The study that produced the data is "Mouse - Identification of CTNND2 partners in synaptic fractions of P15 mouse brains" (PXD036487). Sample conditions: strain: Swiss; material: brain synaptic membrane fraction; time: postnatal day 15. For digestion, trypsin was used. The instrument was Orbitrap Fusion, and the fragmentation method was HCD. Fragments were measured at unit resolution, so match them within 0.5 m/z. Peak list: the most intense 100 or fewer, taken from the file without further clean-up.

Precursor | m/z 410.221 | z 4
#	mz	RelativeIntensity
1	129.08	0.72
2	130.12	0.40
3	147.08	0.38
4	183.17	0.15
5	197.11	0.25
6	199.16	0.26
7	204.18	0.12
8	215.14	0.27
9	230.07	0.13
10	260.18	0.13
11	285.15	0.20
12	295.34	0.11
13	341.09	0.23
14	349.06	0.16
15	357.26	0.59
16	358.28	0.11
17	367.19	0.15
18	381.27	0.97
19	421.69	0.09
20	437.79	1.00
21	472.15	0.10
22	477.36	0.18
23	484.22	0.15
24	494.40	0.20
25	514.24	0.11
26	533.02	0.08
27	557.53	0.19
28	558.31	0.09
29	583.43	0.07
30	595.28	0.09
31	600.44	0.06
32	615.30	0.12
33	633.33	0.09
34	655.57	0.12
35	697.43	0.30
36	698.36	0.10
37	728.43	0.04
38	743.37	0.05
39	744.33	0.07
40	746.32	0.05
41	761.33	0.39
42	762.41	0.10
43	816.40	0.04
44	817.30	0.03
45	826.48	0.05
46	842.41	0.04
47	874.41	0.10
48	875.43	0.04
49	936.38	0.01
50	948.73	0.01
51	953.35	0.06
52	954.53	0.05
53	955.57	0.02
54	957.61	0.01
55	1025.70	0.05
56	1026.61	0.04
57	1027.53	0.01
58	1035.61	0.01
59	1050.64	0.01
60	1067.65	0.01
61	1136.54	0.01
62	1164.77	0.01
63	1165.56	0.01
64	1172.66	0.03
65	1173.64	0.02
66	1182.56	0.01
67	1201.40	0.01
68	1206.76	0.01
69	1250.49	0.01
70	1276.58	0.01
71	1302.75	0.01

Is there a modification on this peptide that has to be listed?
None to report.

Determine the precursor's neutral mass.
Subtract 1.00728 from the m/z and multiply the result by 4: 1636.855 Da.

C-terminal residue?
That is lysine (K).

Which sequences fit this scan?
VTQHFAKEPQDPLK (0.99)

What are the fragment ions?
* 147.08 = y1
* 260.18 = y2
* 357.26 = y3
* 472.15 = y4
* 600.44 = y5
* 697.43 = y6
* 349.06 = y6++
* 826.48 = y7
* 1025.70 = y9
* 1172.66 = y10
* 655.57 = y11++
* 746.32 = b13++
* 129.08 = y1-H2O
* 583.43 = y5-NH3
* 183.17 = b2-H2O
* 595.28 = b5-H2O
* 358.28 = y3 isotope
* 698.36 = y6 isotope
* 1026.61 = y9 isotope
* 1173.64 = y10 isotope

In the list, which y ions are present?
y1, y2, y3, y4, y5, y6, y7, y9, y10 and y11.